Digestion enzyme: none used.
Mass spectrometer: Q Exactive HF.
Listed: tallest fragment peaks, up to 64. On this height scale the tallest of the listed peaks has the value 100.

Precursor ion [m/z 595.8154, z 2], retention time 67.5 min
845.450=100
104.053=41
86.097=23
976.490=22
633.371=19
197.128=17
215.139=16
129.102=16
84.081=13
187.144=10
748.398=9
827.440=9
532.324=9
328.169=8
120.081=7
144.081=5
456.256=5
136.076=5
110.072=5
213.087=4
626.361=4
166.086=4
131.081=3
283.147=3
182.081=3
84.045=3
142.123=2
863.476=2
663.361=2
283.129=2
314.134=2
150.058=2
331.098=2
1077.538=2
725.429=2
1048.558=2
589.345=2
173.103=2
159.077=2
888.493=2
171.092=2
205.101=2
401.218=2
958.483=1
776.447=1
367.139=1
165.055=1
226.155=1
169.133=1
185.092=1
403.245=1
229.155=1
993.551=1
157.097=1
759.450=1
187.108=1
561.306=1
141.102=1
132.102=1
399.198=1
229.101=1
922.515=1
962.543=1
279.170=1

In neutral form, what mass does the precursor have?
1189.616 Da, obtained as 2 × (m/z − 1.00728).

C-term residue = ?
F, phenylalanine.

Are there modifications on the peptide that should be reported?
No modifications to list.

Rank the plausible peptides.
- LTMPDTPRLF, probability 0.99

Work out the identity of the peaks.
y1 +F 166.086
y2 +L 279.170
y4 +PR 532.324
y5 +T 633.371
y6 +D 748.398
y7 +P 845.450
y8 +M 976.490
y9 +T 1077.538
b2 +LT 215.139
y7-18 827.440
y8-18 958.483
b2-18 197.128
b3-18 328.169
a2 187.144
int PD-28 185.092
int PD 213.087
int MP 229.101
int PDT 314.134
imm L/I 86.097
imm M 104.053
imm F 120.081
Apparently also in the isolation window: SANFLDHLYVGIPRPS [z=3] - b2 159.077, y4 456.256, y6 626.361, y7 725.429, y8 888.493